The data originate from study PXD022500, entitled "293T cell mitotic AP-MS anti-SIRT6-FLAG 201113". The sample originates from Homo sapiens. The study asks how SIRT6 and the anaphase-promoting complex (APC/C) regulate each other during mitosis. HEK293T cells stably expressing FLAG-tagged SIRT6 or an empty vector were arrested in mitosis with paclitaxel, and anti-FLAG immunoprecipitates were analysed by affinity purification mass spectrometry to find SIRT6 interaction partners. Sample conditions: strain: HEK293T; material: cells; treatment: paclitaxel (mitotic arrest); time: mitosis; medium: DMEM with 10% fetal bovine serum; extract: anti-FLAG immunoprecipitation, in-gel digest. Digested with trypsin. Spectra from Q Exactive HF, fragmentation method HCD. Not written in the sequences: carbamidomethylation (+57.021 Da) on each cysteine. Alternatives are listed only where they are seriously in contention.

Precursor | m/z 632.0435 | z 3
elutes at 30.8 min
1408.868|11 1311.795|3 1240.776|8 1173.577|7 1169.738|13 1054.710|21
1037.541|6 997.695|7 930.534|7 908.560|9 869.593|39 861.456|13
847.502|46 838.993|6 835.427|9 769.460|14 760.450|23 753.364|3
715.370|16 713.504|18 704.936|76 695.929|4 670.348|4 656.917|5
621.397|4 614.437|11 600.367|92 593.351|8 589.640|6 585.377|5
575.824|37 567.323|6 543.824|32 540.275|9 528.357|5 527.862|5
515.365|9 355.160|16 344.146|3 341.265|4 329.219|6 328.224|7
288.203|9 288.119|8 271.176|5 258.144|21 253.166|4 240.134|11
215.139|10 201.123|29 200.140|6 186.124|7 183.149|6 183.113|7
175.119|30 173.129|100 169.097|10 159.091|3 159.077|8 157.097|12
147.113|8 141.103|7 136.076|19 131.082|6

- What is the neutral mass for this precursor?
  Mass (neutral) 1893.109 Da, computed as (m/z − 1.00728) × 3.

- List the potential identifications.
  TVGVEPAADGKGVVVVIKR, 0.98

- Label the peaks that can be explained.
  141.10 [internal PA-CO], 157.10 [internal VG], 169.10 [internal PA], 173.13 [a2], 175.12 [y1], 183.11 [b2-H2O], 186.12 [internal GK], 200.14 [y3-NH3²⁺], 201.12 [b2], 240.13 [b3-H2O], 258.14 [b3], 355.16 [internal PAAD], 515.37 [y4], 527.86 [y10²⁺], 540.28 [internal PAADGK], 585.38 [y11²⁺], 614.44 [y5], 695.93 [y14-H2O²⁺], 704.94 [y14²⁺], 713.50 [y6], 760.45 [y15-H2O²⁺], 769.46 [y15²⁺], 838.99 [y17-NH3²⁺], 847.50 [y17²⁺], 869.59 [y8], 997.70 [y9], 1054.71 [y10], 1169.74 [y11], 1240.78 [y12], 1408.87 [y14]

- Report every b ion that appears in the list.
  b2 and b3.

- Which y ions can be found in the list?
  y1, y4, y5, y6, y8, y9, y10, y11, y12, y14, y15 and y17.